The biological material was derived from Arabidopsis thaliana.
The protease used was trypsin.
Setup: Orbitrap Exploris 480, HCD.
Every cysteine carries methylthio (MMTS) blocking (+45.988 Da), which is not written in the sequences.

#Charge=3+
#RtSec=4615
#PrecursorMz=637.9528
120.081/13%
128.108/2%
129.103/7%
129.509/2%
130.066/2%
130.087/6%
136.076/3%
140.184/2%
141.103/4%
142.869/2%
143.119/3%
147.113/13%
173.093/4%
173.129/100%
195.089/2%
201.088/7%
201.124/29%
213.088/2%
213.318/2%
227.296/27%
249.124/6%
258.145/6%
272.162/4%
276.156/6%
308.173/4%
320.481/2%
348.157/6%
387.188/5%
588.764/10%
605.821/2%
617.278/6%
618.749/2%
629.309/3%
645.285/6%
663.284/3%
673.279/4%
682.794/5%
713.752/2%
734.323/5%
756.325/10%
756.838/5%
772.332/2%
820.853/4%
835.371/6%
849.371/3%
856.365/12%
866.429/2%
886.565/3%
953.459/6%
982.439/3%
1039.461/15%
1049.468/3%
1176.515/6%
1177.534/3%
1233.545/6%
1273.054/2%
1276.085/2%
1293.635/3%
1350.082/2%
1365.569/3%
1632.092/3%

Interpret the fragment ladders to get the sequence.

The precursor ion (m/z 637.9528, charge 3+) has a neutral mass of 1910.837 Da.

We read the y series from the C-terminus, starting from water plus a proton (19.018):
y1 147.113: +128.095 = K
y2 276.156: +129.043 = E
y(n) 663.284: +387.128 = a gap, left open
y(n) 734.323: +71.039 = A
y(n) 835.371: +101.048 = T
y(n) 982.439: +147.068 = F
y(n) 1039.461: +57.022 = G
y(n) 1176.515: +137.054 = H
y(n) 1233.545: +57.030 = G
Last y ion to whole peptide (MH+): 678.30 = a gap, left open

b series, read from the N-terminus, beginning at a proton (1.007):
b2 201.124: +200.117 = perhaps L/I + S, or T + V (order unknown)
b3 272.162: +71.038 = A

Between the cleavages of b 272.162 and y 1233.545, by the precursor mass: 407.14 = a gap, left open

So far the sequence reads (200.117 Da)A(407.14 Da)GHGFTA(387.128 Da)EK, with masses in place of the unread parts.

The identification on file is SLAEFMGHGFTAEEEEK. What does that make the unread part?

SL weighs 200.116, for the gap of 200.117.
EFM weighs 407.151, for the gap of 407.14.
EEE weighs 387.128, for the gap of 387.128.
Calculated mass 1910.836 Da; observed 1910.837 Da.

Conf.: confident, 99%
Annotation: y(1) at 147.113; y(2) at 276.156; y(5) at 663.284; y(6) at 734.323; y(7) at 835.371; y(8) at 982.439; y(9) at 1039.461; y(10) at 1176.515; y(10)²⁺ at 588.764; y(11) at 1233.545; y(11)²⁺ at 617.278; y(12)²⁺ at 682.794; y(13)²⁺ at 756.325; y(14)²⁺ at 820.853; y(15)²⁺ at 856.365; b(2) at 201.124; b(3) at 272.162; y(1)-H2O at 129.103; y(1)-NH3 at 130.087; y(2)-H2O at 258.145; y(2)-NH3²⁺ at 130.066; y(3)-H2O at 387.188; a(2) at 173.129; internal TA at 173.093; internal GH at 195.089; internal AE at 201.088; internal FT at 249.124; internal AEF at 348.157; imm(F) at 120.081